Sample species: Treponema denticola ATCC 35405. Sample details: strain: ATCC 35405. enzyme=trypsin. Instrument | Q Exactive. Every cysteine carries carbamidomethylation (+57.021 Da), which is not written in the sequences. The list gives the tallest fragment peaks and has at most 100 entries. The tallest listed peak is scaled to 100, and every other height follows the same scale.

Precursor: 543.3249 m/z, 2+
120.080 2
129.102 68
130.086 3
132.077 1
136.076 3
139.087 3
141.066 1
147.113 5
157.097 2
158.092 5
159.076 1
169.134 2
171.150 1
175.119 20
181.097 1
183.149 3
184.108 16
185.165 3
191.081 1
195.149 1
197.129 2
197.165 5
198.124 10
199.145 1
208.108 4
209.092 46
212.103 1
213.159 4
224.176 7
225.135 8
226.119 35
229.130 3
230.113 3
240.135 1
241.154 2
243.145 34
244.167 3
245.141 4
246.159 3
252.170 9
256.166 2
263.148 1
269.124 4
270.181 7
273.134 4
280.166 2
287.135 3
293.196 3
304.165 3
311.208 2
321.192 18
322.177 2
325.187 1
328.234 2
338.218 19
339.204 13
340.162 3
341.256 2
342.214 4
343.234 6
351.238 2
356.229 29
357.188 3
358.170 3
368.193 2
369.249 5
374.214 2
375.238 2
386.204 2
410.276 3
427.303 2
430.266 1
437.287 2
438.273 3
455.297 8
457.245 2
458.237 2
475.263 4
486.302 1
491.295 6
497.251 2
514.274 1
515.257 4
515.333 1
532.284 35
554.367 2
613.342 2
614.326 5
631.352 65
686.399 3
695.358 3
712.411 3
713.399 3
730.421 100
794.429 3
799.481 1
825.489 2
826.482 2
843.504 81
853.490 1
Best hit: NKLVVGTQAR
Reliability: very strong, 99%
PTMs: none
Chemical formula: C46H84N16O14
Monoisotopic mass: 1084.6353 Da
Matched intensity: 73%
Precursor neutral mass: 1084.635 Da
Order taken from the database: none
Fragment matches: y7 at 730.42, y8 at 843.50, internal-VG-CO at 129.10, y6 at 631.35, b2-NH3 at 226.12, y5 at 532.28, b2 at 243.15, b3 at 356.23, y1 at 175.12, b3-H2O at 338.22, b3-NH3 at 339.20, b4 at 455.30, b2-H2O at 225.14, y1-NH3 at 158.09, internal-LVVG at 369.25, y6-NH3 at 614.33, y5-NH3 at 515.26, y4 at 475.26, internal-LV at 213.16, internal-GTQ-H2O at 269.12, internal-GTQ at 287.14, y7-NH3 at 713.40, b4-NH3 at 438.27, y2-NH3 at 229.13, y7-H2O at 712.41, internal-LV-CO at 185.17, internal-GTQA at 358.17, y3-NH3 at 357.19, y2 at 246.16, internal-TQ at 230.11, internal-KLV at 341.26, y8-NH3 at 826.48, y8-H2O at 825.49, y4-NH3 at 458.24, internal-VVG at 256.17, y6-H2O at 613.34, a3 at 328.23, internal-VGTQ at 386.20, a4 at 427.30, y3 at 374.21, internal-VG at 157.10, b4-H2O at 437.29, b5 at 554.37, internal-TQ-H2O at 212.10, y5-H2O at 514.27, y9++ at 486.30, internal-GT at 159.08, internal-VV at 199.15, internal-GT-H2O at 141.07, internal-VV-CO at 171.15